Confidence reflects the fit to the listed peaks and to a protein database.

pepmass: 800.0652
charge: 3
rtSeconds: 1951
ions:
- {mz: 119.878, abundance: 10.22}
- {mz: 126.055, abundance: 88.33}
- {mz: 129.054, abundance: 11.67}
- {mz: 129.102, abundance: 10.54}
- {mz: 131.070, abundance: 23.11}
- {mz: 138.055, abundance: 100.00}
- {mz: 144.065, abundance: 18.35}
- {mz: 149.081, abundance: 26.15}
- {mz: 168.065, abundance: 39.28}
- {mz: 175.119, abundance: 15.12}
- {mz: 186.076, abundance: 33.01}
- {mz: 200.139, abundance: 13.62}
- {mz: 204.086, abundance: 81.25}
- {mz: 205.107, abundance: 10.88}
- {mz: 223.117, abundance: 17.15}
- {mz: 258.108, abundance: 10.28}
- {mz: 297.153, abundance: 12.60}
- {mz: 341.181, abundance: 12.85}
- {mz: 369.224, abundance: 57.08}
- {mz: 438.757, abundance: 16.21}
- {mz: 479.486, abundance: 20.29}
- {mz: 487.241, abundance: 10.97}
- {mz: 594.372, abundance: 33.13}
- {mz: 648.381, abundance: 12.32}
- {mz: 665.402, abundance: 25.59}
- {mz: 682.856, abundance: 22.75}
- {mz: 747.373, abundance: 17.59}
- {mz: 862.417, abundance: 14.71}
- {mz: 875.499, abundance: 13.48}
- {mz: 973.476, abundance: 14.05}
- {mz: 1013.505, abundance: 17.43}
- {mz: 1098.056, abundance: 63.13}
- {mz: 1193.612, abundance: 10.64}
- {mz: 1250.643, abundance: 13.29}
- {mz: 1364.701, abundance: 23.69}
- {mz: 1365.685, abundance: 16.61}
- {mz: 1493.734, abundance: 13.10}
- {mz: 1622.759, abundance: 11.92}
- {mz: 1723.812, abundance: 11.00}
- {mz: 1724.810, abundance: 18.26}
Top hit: no peptide assigned
Precursor neutral mass: 2397.174 Da

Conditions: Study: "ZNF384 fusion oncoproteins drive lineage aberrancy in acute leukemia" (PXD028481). Taxonomy: Homo sapiens. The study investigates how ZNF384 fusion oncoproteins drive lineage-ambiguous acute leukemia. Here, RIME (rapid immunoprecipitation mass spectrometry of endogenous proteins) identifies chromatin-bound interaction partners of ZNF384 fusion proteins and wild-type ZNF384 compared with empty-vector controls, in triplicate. Digestion: trypsin. Spectra were recorded on Q Exactive using HCD fragmentation.